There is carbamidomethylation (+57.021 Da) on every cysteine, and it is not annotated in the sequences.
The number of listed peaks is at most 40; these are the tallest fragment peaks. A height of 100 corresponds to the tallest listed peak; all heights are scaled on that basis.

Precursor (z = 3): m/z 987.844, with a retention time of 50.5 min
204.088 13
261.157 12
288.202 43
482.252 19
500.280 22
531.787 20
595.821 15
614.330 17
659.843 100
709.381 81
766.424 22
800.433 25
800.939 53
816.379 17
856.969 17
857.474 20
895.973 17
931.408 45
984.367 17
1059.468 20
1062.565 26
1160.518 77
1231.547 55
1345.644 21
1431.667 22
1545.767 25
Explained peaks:
- 288.202: y2
- 500.280: y4
- 614.330: y5
- 816.379: y7
- 931.408: y8
- 1059.468: y9
- 1160.518: y10
- 1231.547: y11
- 1431.667: y13
- 482.252: b8^2
- 1062.565: b9
- 531.787: b9^2
- 595.821: b10^2
- 659.843: b11^2
- 709.381: b12^2
- 800.433: b14-H2O^2
- 856.969: b15-H2O^2
- 857.474: b15-NH3^2
Possible peptides:
1) RPTHTQELVQQVLSLATQDSDNPDLR, probability 0.99
Modified residues: none | Elemental formula: C124H205N39O45 | Monoisotopic mass: 2960.4952 Da | Intensity explained: 78% | Cleavages seen: 14 of 25 | From protein: AP complex subunit beta (NEZAVI_LOCUS11717, A0A9P0MS76) | Residues: 496-521

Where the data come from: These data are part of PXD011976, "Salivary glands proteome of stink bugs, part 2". The sample analysed here came from Nezara viridula. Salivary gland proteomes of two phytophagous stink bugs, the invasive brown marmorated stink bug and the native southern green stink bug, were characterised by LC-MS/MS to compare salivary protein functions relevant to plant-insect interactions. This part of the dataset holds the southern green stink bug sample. Recorded for this sample: material: salivary glands; sex and stage: mature female; extract: soluble protein extract, trypsin digest. Cleavage enzyme: trypsin. The peptides were measured on Q Exactive Plus.